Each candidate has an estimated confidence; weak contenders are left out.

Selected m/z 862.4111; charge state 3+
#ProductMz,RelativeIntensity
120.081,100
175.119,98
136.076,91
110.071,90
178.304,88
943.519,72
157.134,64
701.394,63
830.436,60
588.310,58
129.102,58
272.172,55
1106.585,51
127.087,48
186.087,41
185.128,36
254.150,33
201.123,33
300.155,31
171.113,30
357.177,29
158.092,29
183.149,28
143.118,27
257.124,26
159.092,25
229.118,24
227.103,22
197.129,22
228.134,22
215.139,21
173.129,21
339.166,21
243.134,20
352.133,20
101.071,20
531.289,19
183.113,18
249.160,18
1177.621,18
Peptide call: ALDEEM(ox)KEAFNNAYLELGGLGER
Posterior probability: 90%
Modified residues: oxidation on M6; Explained intensity: 63%; Backbone bonds with an ion: 10 of 22; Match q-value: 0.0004; Order taken from the database: A1-L2, E4-N12, G19-E22
Identified fragments: {"175.119": "y1", "531.289": "y5", "588.310": "y6", "701.394": "y7", "830.436": "y8", "943.519": "y9", "1106.585": "y10", "1177.621": "y11", "185.128": "b2", "300.155": "b3", "158.092": "y1-NH3", "157.134": "a2", "143.118": "int. LG-CO", "171.113": "int. LG", "186.087": "int. NA", "201.123": "int. LD-CO", "215.139": "int. LE-CO", "228.134": "int. LGG", "229.118": "int. LD", "243.134": "int. LE", "357.177": "int. ELGG", "120.081": "imm(F)", "136.076": "imm(Y)"}

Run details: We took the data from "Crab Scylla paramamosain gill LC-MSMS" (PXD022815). Source species: Scylla paramamosain. Proteolytic enzyme: trypsin. Spectra from Orbitrap Fusion Lumos, fragmentation method HCD.